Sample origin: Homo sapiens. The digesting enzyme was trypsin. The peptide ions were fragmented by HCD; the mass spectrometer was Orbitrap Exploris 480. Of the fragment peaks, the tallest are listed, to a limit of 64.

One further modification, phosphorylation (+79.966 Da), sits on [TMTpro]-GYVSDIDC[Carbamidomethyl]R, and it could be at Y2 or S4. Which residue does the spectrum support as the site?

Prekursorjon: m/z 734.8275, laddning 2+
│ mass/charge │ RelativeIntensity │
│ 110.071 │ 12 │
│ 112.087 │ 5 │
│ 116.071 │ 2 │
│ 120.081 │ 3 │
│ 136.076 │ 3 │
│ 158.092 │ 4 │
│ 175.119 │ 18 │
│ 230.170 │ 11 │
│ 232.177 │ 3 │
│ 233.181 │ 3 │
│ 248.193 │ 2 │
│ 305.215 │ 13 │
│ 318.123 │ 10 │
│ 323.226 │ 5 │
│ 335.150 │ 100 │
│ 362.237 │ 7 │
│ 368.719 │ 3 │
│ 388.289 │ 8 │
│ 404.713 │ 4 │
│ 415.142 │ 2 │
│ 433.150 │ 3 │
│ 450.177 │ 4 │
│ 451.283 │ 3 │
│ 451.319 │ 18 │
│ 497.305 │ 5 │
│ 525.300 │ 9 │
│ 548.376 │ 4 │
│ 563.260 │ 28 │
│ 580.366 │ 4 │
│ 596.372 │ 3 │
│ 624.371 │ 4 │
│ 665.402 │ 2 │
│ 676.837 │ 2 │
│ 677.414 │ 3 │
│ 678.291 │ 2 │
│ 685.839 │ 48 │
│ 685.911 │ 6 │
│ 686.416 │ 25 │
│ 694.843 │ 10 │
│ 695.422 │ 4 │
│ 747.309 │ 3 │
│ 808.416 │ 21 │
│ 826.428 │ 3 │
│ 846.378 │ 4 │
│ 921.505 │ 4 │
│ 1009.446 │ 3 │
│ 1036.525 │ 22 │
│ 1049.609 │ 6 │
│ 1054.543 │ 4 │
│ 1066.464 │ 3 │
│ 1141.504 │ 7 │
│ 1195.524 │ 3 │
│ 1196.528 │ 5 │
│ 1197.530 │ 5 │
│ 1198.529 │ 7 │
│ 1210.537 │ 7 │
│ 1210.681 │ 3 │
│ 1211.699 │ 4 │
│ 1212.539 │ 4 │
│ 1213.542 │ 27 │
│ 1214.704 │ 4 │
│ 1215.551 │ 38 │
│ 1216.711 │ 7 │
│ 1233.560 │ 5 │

The modification is placed on S4, which gives [TMTpro]-GYVS[Phospho]DIDC[Carbamidomethyl]R. Supporting ion data: b2 at 525.300 and b3 at 624.371. Fit: S4, not Y2.

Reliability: 99%
Assigned peaks:
ion	m/z
immonium R-17	112.087
immonium Y	136.076
y1-17	158.092
y1	175.119
whole tag	305.215
y2-17	318.123
y2	335.150
b1	362.237
y3-17	433.150
y3	450.177
a2	497.305
b2	525.300
y4	563.260
a3	596.372
b3	624.371
y5	678.291
p-98(2+)	685.839
y6-98	747.309
b5-98	808.416
y7-98	846.378
b6-98	921.505
y8-98	1009.446
b7-98	1036.525